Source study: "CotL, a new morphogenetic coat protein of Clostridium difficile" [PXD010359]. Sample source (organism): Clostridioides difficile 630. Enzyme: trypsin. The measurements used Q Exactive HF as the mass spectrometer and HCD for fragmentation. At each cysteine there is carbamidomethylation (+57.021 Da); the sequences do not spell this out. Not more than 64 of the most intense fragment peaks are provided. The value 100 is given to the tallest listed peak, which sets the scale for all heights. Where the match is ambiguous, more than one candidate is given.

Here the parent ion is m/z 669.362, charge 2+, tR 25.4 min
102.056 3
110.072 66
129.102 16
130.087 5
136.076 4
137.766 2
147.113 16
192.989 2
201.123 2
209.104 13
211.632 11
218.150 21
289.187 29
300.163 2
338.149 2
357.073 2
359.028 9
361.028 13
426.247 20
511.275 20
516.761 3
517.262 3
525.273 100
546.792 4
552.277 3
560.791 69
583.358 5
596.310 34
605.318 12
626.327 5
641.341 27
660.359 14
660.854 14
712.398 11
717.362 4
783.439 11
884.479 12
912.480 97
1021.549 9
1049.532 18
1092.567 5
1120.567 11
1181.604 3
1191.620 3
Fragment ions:
102.06 immonium E
110.07 immonium H
129.10 y1-H2O
130.09 y1-NH3
147.11 y1
201.12 y2-NH3
209.10 HA internal
218.15 y2
289.19 y3
338.15 AEH internal
426.25 y4
516.76 b9-NH3²⁺
517.26 b9-NH3²⁺+i
525.27 b9²⁺
552.28 b10-NH3²⁺
560.79 b10²⁺
583.36 b5
596.31 b11²⁺
626.33 y6
660.36 precursor-H2O²⁺
660.85 precursor-NH3²⁺
712.40 b6
783.44 b7
884.48 a8
912.48 b8
1021.55 a9
1049.53 b9
1120.57 b10
1181.60 y11
1191.62 b11
Rank 1: RIALEEAEHAAK, 99%
Modifications: none; Elemental formula: C57H96N18O19; Calculated monoisotopic mass: 1336.7099 Da; Share of listed intensity explained: 84%; Bond coverage: 8 of 11; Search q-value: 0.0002; Residues whose order the peaks leave open: I2-E5